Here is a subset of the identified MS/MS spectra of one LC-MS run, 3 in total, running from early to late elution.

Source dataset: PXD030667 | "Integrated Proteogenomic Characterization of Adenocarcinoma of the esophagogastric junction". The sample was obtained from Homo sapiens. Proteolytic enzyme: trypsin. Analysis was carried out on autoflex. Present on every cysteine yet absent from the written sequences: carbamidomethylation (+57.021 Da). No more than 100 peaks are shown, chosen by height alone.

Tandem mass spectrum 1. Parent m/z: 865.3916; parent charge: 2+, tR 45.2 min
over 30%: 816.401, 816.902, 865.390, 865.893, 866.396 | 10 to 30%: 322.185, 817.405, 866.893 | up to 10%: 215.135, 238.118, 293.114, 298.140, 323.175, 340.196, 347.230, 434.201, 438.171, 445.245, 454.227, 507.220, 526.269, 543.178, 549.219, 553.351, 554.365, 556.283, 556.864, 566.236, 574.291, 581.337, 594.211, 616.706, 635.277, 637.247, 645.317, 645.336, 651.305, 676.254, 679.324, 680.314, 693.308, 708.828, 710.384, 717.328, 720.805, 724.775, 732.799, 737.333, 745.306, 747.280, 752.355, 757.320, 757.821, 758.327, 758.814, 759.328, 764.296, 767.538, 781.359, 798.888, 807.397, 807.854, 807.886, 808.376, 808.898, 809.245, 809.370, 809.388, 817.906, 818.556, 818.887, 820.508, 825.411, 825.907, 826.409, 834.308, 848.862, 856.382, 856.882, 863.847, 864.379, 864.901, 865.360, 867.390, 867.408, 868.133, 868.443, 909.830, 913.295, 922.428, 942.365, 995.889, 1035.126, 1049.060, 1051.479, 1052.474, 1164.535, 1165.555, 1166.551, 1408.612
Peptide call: KAGT[Phospho]QIENIEEDFR
Confidence in the match: almost certain, 99%
Modifications: phosphorylation on T4
Formula: C70H113N20O29P
Bond coverage: 7 of 13
Ion assignments: y2 = 322.19, y7 = 922.43, y8 = 1051.48, y11^2 = 737.33, b4 = 438.17, b5 = 566.24, b6 = 679.32, b7 = 808.38, b10 = 1164.54, b12 = 1408.61, y12-NH3^2 = 757.32, y13-H3PO4^2 = 752.36, b4-H3PO4 = 340.20, b5-NH3 = 549.22, b6-H3PO4 = 581.34, b7-H3PO4 = 710.38, parent-H3PO4^2 = 816.40, parent-H2O^2 = 856.38, parent-NH3^2 = 856.88, y12-NH3^2 13C = 757.82, parent-H3PO4^2 13C = 816.90, parent-H3PO4^2 13C2 = 817.41, parent-H3PO4^2 13C3 = 817.91

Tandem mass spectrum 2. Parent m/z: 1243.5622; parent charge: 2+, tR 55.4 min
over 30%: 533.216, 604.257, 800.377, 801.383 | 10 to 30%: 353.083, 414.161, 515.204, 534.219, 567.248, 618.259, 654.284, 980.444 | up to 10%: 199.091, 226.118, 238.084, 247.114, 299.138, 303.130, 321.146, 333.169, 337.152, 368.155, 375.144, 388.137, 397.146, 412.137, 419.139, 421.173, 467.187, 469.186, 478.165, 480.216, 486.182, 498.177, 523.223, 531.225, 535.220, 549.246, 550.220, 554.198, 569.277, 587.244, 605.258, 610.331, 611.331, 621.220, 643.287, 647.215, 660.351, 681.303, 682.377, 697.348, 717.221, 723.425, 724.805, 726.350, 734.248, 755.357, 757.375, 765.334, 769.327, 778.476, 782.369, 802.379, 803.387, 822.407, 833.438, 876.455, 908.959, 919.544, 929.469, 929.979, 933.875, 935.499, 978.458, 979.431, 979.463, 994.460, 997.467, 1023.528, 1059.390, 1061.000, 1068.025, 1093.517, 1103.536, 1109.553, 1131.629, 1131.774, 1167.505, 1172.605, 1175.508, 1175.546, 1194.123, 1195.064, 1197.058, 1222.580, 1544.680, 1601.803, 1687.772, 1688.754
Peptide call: GQS[Phospho]PQSSPDLPVHYIPVAPDSNT
Confidence in the match: highly likely, 85%
Alternatives: other - less likely, 15%
Modifications: phosphorylation on S3
Formula: C105H161N28O40P
Bond coverage: 5 of 22
Ion assignments: y3 = 321.15, y5 = 533.22, y6 = 604.26, y8 = 800.38, b3 = 353.08, y3-H2O = 303.13, y4-NH3 = 419.14, y5-H2O = 515.20, y8-H2O = 782.37, b5-H3PO4 = 480.22, b6-H3PO4 = 567.25, b6-H2O = 647.22, b7-H3PO4 = 654.28, b7-H2O = 734.25, b10-H3PO4 = 979.43, b12-H3PO4 = 1175.55, b22-NH3^2 = 1175.51, internal PQ = 226.12, internal PDSN = 414.16, internal PVHYI = 610.33, y5 13C = 534.22, y5 13C2 = 535.22, y6 13C = 605.26, internal PVHYI 13C = 611.33, y8 13C = 801.38

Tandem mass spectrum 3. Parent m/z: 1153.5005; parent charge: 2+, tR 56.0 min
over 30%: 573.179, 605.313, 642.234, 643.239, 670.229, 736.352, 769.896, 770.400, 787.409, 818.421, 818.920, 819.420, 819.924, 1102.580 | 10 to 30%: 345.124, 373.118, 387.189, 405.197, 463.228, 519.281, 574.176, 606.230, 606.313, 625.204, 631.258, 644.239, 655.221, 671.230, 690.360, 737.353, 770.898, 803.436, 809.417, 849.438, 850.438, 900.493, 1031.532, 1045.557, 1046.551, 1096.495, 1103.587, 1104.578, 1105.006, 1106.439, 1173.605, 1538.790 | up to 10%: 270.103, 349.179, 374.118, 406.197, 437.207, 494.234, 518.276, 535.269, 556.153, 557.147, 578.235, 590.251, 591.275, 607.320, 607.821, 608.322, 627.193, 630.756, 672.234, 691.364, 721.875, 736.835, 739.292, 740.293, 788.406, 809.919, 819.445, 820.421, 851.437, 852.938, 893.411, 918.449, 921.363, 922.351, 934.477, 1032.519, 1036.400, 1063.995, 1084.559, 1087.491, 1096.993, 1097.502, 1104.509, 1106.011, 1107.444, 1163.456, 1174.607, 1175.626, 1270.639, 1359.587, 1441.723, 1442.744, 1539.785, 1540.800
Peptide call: [Gln->pyro-Glu]-QM[Oxidation]NMS[Phospho]PPPGNAGPVIMSIEEK
Confidence in the match: almost certain, 98%
Modifications: cyclisation to pyroglutamate on the N-terminus, oxidation on M2 and phosphorylation on S5
Formula: C94H153N24O35PS3
Bond coverage: 12 of 20
Ion assignments: y3 = 405.20, y4 = 518.28, y5 = 605.31, y6 = 736.35, y7 = 849.44, y9 = 1045.56, y10 = 1102.58, y11 = 1173.61, y14 = 1441.72, y15 = 1538.79, y15^2 = 769.90, y16^2 = 818.42, b3 = 373.12, y3-H2O = 387.19, y10-H2O = 1084.56, y12-NH3 = 1270.64, y16-H2O^2 = 809.42, y17-H3PO4^2 = 852.94, y17-NH3^2 = 893.41, y18-H3PO4^2 = 918.45, b5-H3PO4 = 573.18, b6-H3PO4 = 670.23, b9-H3PO4 = 921.36, b11-H3PO4 = 1106.44, b12-H3PO4 = 1163.46, b14-H3PO4 = 1359.59, a3 = 345.12, parent-H3PO4^2 = 1104.51, internal PPPGN = 463.23, internal PPGNAG = 494.23, b3 13C = 374.12, y3 13C = 406.20, y5 13C = 606.31, y5 13C2 = 607.32, b6-H3PO4 13C = 671.23, b6-H3PO4 13C2 = 672.23, y6 13C = 737.35, y15^2 13C = 770.40, y15^2 13C2 = 770.90, y16-H2O^2 13C = 809.92, y16^2 13C = 818.92, y16^2 13C2 = 819.42, y16^2 13C3 = 819.92, y7 13C = 850.44, y7 13C2 = 851.44, y9 13C = 1046.55, y10 13C = 1103.59, b11-H3PO4 13C = 1107.44, y11 13C = 1174.61, y15 13C = 1539.79, y15 13C2 = 1540.80